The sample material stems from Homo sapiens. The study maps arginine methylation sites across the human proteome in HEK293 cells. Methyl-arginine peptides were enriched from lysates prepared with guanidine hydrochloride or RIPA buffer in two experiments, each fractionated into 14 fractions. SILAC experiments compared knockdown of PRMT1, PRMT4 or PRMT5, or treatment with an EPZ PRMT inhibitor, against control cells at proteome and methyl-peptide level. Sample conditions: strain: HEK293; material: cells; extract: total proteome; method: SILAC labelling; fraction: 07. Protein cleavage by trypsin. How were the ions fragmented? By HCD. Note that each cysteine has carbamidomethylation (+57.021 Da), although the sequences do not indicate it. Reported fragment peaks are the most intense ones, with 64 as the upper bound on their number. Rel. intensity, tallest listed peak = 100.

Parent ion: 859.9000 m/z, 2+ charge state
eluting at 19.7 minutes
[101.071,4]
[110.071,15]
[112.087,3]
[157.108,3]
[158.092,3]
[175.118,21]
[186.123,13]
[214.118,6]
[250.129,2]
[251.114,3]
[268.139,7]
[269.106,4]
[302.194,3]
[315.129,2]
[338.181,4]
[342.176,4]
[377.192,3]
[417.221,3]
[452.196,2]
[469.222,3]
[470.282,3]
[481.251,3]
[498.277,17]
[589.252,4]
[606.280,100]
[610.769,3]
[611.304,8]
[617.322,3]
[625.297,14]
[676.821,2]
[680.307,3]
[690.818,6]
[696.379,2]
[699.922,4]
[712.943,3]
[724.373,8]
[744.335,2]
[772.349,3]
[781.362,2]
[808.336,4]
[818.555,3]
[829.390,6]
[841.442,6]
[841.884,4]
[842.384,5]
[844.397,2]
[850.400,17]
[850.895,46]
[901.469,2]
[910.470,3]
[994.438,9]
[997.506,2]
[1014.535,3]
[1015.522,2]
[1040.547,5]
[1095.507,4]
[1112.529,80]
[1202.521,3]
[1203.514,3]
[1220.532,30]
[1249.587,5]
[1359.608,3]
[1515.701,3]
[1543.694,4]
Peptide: NVQRPESVSDHMYR with an M+1 precursor
Reliability: 0.90
Molecular formula: C71H112N24O24S | Calculated mass: 1716.8002 Da | Matched intensity: 85% | Bonds covered: 10 of 13 | Species: Homo sapiens | Neutral mass: 1717.785 Da (M+1 peak)
Matched peaks: 175.118 y1, 338.181 y2, 469.222 y3, 606.280 y4, 808.336 y6, 994.438 y8, 1220.532 y10, 610.769 y10++, 214.118 b2, 342.176 b3, 498.277 b4, 724.373 b6, 910.470 b8, 997.506 b9, 1112.529 b10, 1249.587 b11, 625.297 b11++, 690.818 b12++, 1543.694 b13, 772.349 b13++, 157.108 y1-H2O, 158.092 y1-NH3, 452.196 y3-NH3, 589.252 y4-NH3, 1202.521 y10-H2O, 1203.514 y10-NH3, 1359.608 y11-NH3, 680.307 y11-NH3++, 744.335 y12-NH3++, 481.251 b4-NH3, 1095.507 b10-NH3, 186.123 a2, 470.282 a4, 696.379 a6, 1515.701 a13, 850.400 prec-H2O++, 850.895 prec-NH3++, 269.106 internal HM, 101.071 immonium Q, 110.071 immonium H, 112.087 immonium R-NH3